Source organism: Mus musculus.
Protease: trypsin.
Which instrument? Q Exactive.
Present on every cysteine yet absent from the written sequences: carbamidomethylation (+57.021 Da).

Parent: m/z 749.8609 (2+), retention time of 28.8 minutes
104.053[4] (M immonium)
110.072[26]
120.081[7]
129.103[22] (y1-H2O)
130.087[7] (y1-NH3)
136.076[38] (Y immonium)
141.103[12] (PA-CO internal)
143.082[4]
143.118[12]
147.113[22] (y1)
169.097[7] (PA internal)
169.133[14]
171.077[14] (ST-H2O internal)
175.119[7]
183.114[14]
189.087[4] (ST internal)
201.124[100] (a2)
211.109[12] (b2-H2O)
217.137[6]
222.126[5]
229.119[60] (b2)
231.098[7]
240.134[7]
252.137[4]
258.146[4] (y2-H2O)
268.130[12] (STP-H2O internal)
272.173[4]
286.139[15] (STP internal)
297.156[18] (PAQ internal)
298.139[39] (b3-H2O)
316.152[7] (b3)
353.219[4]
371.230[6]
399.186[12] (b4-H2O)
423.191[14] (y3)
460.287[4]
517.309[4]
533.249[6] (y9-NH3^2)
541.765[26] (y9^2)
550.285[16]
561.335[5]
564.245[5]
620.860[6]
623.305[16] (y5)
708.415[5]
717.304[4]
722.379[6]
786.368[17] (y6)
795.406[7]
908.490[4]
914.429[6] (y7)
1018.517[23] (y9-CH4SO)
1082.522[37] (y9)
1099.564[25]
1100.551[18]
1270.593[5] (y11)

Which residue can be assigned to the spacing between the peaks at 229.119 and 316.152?
With a residue mass of 87.032, serine (S) matches the gap of 87.033.

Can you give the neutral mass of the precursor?
1497.707 Da, calculated as (m/z − 1.00728) × 2.

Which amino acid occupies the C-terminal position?
Lysine, written K.

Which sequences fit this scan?
DLSTPAQYSLM[+15.9949]EK [high, 99%]

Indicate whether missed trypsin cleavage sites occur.
No missed cleavages.

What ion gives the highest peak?
Ion a2 is the peak at m/z 201.124: the first 2 residues (DL), charge 1+, minus CO.

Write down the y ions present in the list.
y1, y3, y5, y6, y7, y9 and y11.

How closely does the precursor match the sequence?
The calculated value is m/z 749.8583, and the resulting error is +3.4 ppm.